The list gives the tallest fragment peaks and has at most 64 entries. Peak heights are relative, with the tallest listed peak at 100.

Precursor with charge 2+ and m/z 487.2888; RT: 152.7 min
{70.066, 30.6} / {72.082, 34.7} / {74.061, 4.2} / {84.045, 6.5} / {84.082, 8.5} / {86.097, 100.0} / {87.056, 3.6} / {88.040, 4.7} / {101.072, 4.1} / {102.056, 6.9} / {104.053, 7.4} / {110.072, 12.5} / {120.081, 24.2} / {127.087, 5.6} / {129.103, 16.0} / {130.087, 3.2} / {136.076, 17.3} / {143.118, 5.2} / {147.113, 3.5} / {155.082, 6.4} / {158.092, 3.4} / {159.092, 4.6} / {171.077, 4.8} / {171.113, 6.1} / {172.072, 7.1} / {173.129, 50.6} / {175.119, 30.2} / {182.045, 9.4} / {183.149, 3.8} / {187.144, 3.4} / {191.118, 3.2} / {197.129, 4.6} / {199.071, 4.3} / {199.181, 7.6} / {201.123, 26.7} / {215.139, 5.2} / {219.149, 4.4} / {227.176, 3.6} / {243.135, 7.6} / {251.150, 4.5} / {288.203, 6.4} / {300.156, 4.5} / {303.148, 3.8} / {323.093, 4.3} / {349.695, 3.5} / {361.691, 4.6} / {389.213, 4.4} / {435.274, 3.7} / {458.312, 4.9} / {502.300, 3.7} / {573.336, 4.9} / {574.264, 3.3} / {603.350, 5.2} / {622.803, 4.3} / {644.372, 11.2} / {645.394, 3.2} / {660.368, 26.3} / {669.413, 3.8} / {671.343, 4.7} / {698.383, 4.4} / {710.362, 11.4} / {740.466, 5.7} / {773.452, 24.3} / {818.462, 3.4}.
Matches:
  SIIGTIVDR (very strong, 99%)
PTMs: none
Formula: C42H76N12O14
Calculated mass: 972.5604 Da
Backbone bonds with an ion: 6 of 8
Cleavage: one end was not made by the enzyme
Interpreted peaks:
imm. V	72.082
imm. T	74.061
imm. L/I	86.097
imm. D	88.040
internal-IG-CO	143.118
y1-NH3	158.092
internal-IG	171.113
a2	173.129
y1	175.119
internal-TI-CO	187.144
internal-TI-H2O	197.129
internal-II-CO	199.181
b2	201.123
internal-TI	215.139
internal-II	227.176
y3	389.213
y4	502.300
y5	603.350
y6	660.368
y7	773.452

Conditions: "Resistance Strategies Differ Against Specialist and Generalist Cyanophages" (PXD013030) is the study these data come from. Sample conditions: organism: Synechococcus; treatment: cyanophage infection. Protein cleavage by trypsin. Instrument used: Q Exactive. Fragmentation used: HCD.